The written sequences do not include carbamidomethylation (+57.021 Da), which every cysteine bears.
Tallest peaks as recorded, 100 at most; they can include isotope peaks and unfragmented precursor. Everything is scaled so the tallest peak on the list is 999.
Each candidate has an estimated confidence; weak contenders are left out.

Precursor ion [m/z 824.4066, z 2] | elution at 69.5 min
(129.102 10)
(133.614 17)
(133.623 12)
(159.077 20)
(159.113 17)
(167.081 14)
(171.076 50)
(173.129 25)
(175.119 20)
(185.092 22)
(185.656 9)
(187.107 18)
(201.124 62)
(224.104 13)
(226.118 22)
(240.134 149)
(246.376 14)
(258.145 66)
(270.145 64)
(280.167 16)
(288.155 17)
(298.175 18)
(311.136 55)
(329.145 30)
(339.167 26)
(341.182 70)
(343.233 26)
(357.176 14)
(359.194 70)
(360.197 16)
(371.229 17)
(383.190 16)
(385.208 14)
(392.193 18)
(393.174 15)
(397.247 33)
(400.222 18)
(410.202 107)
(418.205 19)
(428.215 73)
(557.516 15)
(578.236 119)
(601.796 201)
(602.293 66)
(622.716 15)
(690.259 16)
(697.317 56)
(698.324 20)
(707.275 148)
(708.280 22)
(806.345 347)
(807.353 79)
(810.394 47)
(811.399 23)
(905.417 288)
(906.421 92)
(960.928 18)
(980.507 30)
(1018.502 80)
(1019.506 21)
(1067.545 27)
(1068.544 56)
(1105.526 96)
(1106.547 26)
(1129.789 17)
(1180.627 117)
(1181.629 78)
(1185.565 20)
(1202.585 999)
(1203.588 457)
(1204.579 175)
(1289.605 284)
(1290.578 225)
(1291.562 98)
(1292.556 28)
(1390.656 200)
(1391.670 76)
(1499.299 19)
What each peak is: y1 at 175.119, y4 at 418.205, y5 at 578.236, y6 at 707.275, y7 at 806.345, y8 at 905.417, y9 at 1018.502, y10 at 1105.526, y11 at 1202.585, y11++ at 601.796, y12 at 1289.605, y13 at 1390.656, b2 at 159.077, b3 at 258.145, b4 at 359.194, y6-NH3 at 690.259, y11-NH3 at 1185.565, b3-H2O at 240.134, b4-H2O at 341.182, b5-H2O at 428.215, internal-SV-CO at 159.113, internal-SP-H2O at 167.081, internal-VT-CO at 173.129, internal-SP at 185.092, internal-SV at 187.107, internal-VT at 201.124, internal-SVT-H2O at 270.145, internal-PSL-H2O at 280.167, internal-SVT at 288.155, internal-PSL at 298.175, internal-VTSP at 385.208, internal-PSLV at 397.247, b4 isotope at 360.197, y11++ isotope at 602.293, y6 isotope at 708.280, y7 isotope at 807.353, y8 isotope at 906.421, y9 isotope at 1019.506, y11 isotope at 1203.588, y13 isotope at 1391.670
Call: ASVTSPSLVVECGGER [99%]
Mods: only the fixed ones | Calculated mass: 1646.7934 Da | Precursor mass error: +3.2 ppm | Backbone bonds with an ion: 12 of 15 | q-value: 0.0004 | From protein: Myoferlin (Myof, Q69ZN7) | Measured neutral mass: 1646.799 Da | Termini: one end was not made by the enzyme

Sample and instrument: Organism: Mus musculus. The sample: strain: EMT6; tumor type: breast cancer; extract: membrane-enriched fraction. Digest: trypsin. Mass spectrometer: Q Exactive. Fragmentation method: HCD.